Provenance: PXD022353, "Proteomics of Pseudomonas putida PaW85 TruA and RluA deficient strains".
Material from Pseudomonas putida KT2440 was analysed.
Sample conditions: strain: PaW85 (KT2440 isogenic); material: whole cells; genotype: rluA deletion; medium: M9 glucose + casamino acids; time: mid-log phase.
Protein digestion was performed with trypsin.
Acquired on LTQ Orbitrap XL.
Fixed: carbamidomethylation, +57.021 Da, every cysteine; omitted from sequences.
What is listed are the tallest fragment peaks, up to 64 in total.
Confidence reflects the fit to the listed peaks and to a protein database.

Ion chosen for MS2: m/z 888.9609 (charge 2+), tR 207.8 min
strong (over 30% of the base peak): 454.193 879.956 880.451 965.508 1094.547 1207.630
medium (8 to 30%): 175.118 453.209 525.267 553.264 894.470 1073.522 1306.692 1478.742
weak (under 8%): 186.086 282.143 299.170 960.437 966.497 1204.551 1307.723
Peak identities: 175.12 -> y1; 894.47 -> y7; 965.51 -> y8; 1094.55 -> y9; 1207.63 -> y10; 1306.69 -> y11; 1478.74 -> y13; 186.09 -> b2; 299.17 -> b3; 282.14 -> b3-17; 453.21 -> b5-18; 454.19 -> b5-17; 553.26 -> b6-17; 879.96 -> precursor-18(2+); 880.45 -> precursor-17(2+)
Top candidate: QGLGDVIEAYEEVAKR (99%)
Formula: C77H125N21O27; Theoretical neutral mass: 1775.9054 Da; Share of listed intensity explained: 92%; Backbone bonds with an ion: 8 of 15; Measured neutral mass: 1775.907 Da